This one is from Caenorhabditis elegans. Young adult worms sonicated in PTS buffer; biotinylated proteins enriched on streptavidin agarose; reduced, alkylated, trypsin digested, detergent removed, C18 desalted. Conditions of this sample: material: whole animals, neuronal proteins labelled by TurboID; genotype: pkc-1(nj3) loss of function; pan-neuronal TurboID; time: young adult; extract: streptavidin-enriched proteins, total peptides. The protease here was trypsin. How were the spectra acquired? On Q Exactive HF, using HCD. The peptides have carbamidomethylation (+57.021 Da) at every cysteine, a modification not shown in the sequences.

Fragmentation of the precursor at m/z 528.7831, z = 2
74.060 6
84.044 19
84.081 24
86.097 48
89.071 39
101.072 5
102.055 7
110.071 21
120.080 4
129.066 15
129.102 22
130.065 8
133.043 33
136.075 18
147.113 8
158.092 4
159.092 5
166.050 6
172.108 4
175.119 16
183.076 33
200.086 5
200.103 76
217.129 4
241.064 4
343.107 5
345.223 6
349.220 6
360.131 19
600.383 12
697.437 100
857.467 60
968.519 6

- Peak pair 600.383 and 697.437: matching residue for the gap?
  The peaks are 97.054 apart, matching proline (P) with residue mass 97.053.

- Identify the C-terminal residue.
  Arginine, i.e. R.

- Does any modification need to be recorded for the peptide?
  The answer is no.

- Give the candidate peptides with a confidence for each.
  {"AQCPAALGLR": 0.99}

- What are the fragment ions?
  y1+	175.119
y3+	345.223
y6+	600.383
y7+	697.437
y7++	349.220
y8+	857.467
b2+	200.103
b3+	360.131
y1-NH3+	158.092
b2-NH3+	183.076
b3-NH3+	343.107
a2+	172.108
immonium Q-NH3	84.044
immonium L/I	86.097
immonium Q	101.072
immonium C(cam)	133.043